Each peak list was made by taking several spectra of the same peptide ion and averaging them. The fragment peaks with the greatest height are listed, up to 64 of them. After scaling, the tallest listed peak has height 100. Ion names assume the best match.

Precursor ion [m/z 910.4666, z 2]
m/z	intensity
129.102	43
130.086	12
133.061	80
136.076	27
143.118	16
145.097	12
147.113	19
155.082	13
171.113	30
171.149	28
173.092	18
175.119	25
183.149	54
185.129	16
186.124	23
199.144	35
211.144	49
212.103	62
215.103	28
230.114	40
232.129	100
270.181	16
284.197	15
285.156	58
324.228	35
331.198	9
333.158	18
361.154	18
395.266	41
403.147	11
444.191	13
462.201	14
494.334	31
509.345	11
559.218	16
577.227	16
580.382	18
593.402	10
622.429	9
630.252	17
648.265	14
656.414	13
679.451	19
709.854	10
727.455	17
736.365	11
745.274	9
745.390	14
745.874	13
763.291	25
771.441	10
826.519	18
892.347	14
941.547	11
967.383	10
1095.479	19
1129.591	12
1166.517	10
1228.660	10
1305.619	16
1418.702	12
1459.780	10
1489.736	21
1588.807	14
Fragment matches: {"y(2)": 232.129, "y(1)": 133.061, "b(3)-H2O": 212.103, "internal PI-CO": 183.149, "internal PI": 211.144, "internal PIIA": 395.266, "b(3)": 230.114, "internal PII": 324.228, "internal VV": 199.144, "internal PIIAV": 494.334, "internal AV": 171.113, "y(2)-NH3": 215.103, "internal VV-CO": 171.149, "b(8)": 763.291, "internal GK": 186.124, "b(15)": 1489.736, "b(11)": 1095.479, "b(4)": 361.154, "b(2)": 173.092, "a(4)": 333.158, "b(7)-H2O": 630.252, "internal AVV": 270.181, "internal AV-CO": 143.118, "internal IA": 185.129, "b(6)-H2O": 559.218, "b(6)": 577.227, "b(13)": 1305.619, "internal IAV": 284.197, "b(16)": 1588.807, "b(9)-H2O": 892.347, "b(5)": 462.201, "b(7)": 648.265, "b(5)-H2O": 444.191, "b(2)-H2O": 155.082, "b(14)": 1418.702, "a(2)": 145.097, "b(15)-H2O^2+": 736.365, "internal TDAD": 403.147, "internal PIIAVV": 593.402, "y(14)": 1459.780, "b(14)^2+": 709.854, "b(10)": 967.383, "y(3)": 331.198}
Possible identities:
1. ATGMTDADFGKPIIAVVN | 0.99
Theoretical neutral mass: 1818.9186 Da
Share of listed intensity explained: 74%
Residues whose order the peaks leave open: A1-T2, F9-G10, P12-I13

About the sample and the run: The sample is from Escherichia coli. MS2 fragmentation method: HCD.